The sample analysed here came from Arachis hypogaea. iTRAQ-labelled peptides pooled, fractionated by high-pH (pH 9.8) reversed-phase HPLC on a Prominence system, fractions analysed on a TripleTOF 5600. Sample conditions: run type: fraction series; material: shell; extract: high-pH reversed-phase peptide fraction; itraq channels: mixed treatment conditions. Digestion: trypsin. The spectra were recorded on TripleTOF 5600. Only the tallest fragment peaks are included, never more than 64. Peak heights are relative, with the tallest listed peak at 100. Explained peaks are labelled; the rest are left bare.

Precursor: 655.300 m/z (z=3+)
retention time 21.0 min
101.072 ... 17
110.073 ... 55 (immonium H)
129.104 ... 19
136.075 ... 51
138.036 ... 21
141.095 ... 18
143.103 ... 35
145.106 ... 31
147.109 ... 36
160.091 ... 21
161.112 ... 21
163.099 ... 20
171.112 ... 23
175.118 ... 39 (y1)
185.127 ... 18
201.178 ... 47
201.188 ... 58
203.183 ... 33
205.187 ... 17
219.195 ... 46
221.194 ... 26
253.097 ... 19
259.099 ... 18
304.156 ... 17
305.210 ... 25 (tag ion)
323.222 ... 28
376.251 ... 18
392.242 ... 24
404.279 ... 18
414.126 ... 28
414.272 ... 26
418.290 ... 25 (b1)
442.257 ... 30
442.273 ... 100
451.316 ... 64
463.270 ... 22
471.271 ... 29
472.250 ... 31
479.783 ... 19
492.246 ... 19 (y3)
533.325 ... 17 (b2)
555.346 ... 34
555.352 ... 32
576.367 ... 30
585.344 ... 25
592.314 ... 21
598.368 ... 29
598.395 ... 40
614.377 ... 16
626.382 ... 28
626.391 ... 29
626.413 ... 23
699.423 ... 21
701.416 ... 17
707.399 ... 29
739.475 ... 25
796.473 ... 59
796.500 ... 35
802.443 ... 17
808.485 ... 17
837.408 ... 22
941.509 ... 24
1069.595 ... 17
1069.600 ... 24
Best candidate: [+304.2054]-IDNDETLDDHWMR, fairly high
Modifications: an iTRAQ 8-plex tag on the N-terminus
Elemental formula: C76[13C]7H126N23[15N]O29S
Calculated mass: 1962.9048 Da
Explained intensity: 10%
Bonds covered: 4 of 12
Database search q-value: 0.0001
Protein match: Uncharacterized protein (Ahy_A04g020455, A0A445DHS1)
Observed mass: 1962.878 Da
Residues the ladder does not order: N3-H10, W11-M12